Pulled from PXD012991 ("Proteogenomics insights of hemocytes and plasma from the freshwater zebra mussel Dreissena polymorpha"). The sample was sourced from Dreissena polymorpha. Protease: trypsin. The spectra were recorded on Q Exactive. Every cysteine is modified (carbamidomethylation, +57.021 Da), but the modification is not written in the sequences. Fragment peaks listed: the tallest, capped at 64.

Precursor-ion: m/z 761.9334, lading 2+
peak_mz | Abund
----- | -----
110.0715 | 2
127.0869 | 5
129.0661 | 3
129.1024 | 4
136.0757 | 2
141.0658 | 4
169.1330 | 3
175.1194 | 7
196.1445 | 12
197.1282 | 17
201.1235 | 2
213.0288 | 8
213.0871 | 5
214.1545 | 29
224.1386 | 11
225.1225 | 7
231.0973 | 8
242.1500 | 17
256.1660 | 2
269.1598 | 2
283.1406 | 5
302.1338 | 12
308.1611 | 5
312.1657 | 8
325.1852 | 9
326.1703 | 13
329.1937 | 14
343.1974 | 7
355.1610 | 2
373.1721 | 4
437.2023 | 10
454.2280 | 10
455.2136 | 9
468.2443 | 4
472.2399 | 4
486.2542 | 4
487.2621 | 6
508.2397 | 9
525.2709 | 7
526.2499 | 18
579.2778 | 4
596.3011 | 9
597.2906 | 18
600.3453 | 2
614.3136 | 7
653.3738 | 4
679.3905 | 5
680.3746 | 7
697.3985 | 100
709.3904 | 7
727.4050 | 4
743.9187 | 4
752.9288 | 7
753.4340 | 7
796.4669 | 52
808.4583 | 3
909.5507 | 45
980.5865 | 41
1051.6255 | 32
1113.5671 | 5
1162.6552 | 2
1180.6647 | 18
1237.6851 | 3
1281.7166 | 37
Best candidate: QLTEAAIVPLGTPGR
Est. probability: 99%
Could also be: none
Mods: none | Elemental formula: C67H115N19O21 | Calculated monoisotopic mass: 1521.8515 Da | Error: +0.5 ppm | Share of listed intensity explained: 86% | Cleavages seen: 11 of 14 | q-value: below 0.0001 | Precursor neutral mass: 1521.852 Da | Order not shown by the fragments: Q1-L2, G11-T12, P13-G14
Labelled peaks: int(VP-CO) 169.13, y1 175.12, int(VP) 197.13, int(TE-H2O) 213.09, a2 214.15, b2-H2O 224.14, b2-NH3 225.12, int(TE) 231.10, b2 242.15, int(AAI) 256.17, int(TEA) 302.13, y3-NH3 312.17, b3-H2O 325.19, b3-NH3 326.17, y3 329.19, b3 343.20, int(TEAA) 373.17, b4-H2O 454.23, b4-NH3 455.21, b4 472.24, y5 487.26, b5-H2O 525.27, b5-NH3 526.25, b6-H2O 596.30, b6-NH3 597.29, y6 600.35, b6 614.31, y7-H2O 679.39, y7-NH3 680.37, y7 697.40, b7-H2O 709.39, b7 727.41, precursor-H2O(2+) 752.93, precursor-H2O(2+)+i 753.43, y8 796.47, b8-H2O 808.46, y9 909.55, y10 980.59, y11 1051.63, y12-H2O 1162.66, y12 1180.66, y13 1281.72